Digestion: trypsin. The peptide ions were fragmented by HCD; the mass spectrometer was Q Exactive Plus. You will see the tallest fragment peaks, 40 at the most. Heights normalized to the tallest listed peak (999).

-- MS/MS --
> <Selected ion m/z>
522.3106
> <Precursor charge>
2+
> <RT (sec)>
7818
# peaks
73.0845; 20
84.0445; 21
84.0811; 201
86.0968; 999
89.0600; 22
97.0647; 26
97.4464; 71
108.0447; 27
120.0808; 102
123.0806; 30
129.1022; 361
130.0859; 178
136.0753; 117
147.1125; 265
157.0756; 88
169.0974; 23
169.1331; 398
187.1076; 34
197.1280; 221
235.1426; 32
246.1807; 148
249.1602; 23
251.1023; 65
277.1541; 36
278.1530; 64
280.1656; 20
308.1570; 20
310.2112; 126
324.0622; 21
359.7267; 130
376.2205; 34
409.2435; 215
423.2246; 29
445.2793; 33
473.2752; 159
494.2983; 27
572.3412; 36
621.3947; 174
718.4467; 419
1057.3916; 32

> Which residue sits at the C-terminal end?
K, that is, lysine.

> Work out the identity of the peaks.
84.04 -> a1+ | 84.08 -> K-NH3 immonium | 86.10 -> L/I immonium | 129.10 -> y1-H2O+ | 130.09 -> y1-NH3+ | 136.08 -> Y immonium | 147.11 -> y1+ | 169.13 -> internal-PV-CO | 197.13 -> internal-PV | 246.18 -> y2+ | 249.16 -> internal-IY-CO | 277.15 -> internal-IY | 308.16 -> b3-H2O+ | 310.21 -> internal-LPV | 359.73 -> y6++ | 376.22 -> internal-VIY | 409.24 -> y3+ | 423.22 -> b4+ | 473.28 -> internal-PVIY | 572.34 -> internal-PVIYV | 621.39 -> y5+ | 718.45 -> y6+

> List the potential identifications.
(-17.03)-QTLPVIYVK, very high, 99%

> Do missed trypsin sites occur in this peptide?
None present.

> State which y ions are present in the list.
y1, y2, y3, y5 and y6.

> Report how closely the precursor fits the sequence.
The m/z calculates to 522.3104, so the error is +0.3 ppm.

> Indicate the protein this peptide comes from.
Glycogen synthase kinase-3 beta (Gsk3b, Q9WV60), residues 151 to 159.